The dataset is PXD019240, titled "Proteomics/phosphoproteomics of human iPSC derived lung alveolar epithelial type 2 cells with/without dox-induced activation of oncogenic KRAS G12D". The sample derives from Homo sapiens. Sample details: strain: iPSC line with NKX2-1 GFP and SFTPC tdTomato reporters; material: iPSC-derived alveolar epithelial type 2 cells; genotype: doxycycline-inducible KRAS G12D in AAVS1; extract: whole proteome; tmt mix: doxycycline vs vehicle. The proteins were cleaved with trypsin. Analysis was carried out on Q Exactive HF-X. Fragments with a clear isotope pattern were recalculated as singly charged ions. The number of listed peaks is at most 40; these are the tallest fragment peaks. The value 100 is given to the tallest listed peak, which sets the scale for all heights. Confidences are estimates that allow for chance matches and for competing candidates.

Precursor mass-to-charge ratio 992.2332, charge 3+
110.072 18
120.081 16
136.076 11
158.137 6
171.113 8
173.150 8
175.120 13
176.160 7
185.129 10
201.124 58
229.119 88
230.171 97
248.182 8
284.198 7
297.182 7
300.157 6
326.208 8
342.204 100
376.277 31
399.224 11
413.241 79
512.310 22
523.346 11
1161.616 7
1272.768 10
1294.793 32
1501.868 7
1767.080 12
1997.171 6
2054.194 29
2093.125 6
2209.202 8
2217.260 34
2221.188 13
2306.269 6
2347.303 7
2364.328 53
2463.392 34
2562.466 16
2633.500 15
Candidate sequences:
1) DLLAVVFYGTEK[TMT6plex]DK[TMT6plex]NSVNFK[TMT6plex] - 99%
Elemental formula: C129[13C]12H223N28[15N]3O38
Calculated mass: 2973.6784 Da
Mass error: -0.2 ppm
Bond coverage: 12 of 19
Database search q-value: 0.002
Precursor neutral mass: 2973.678 Da
Assignments: 120.081: Imm-F | 136.076: Imm-Y | 171.113: internal-AV | 185.129: internal-LA | 201.124: a2 | 229.119: b2 | 230.171: tag ion | 284.198: internal-LAV | 342.204: b3 | 376.277: y1 | 413.241: b4 | 512.310: b5 | 523.346: y2 | 1294.793: y7 | 1767.080: y9 | 1997.171: y11 | 2054.194: y12 | 2217.260: y13 | 2347.303: y14-17 | 2364.328: y14 | 2463.392: y15 | 2562.466: y16 | 2633.500: y17